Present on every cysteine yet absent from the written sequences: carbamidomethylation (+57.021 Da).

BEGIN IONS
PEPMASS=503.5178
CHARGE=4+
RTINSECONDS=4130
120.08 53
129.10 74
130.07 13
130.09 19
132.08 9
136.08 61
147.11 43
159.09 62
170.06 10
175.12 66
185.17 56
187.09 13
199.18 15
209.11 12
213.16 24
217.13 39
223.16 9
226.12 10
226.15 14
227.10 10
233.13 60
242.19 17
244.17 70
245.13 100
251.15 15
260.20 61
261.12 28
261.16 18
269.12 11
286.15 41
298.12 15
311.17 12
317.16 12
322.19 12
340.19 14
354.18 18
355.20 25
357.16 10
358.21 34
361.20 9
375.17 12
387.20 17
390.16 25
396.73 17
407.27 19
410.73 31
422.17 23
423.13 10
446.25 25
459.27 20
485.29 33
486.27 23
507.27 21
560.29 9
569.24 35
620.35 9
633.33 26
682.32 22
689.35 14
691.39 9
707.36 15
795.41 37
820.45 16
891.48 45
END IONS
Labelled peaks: y1 +K (147.11) | y2 +P (244.17) | y5 +PYE (633.33) | y5(2+) (317.16) | b2 +AH (209.11) | b3 +I (322.19) | b5 +HT (560.29) | b6 +F (707.36) | b6(2+) (354.18) | b7 +L (820.45) | b7(2+) (410.73) | b8 +A (891.48) | b8(2+) (446.25) | y1-H2O (129.10) | y1-NH3 (130.09) | y2-H2O (226.15) | y3-H2O (355.20) | b6-H2O (689.35) | internal PYN (375.17) | internal PYE (390.16) | immonium F (120.08) | immonium Y (136.08)
Matches:
#1 AHIHTFLAIPYNPYEPK | near certain
Modified residues: none
Formula: C97H139N23O24
Bond coverage: 9 of 16
Source protein: type II site-specific deoxyribonuclease (tdeIIIR, Q73P88)
Position in protein: 183-199
Observed mass: 2010.042 Da
Order taken from the database: A1-H2, H4-T5, I9-N12, P13-E15

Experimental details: The sample originates from Treponema denticola ATCC 35405. Proteins were subjected to digestion with trypsin. The peptide ions were fragmented by HCD; the mass spectrometer was Q Exactive.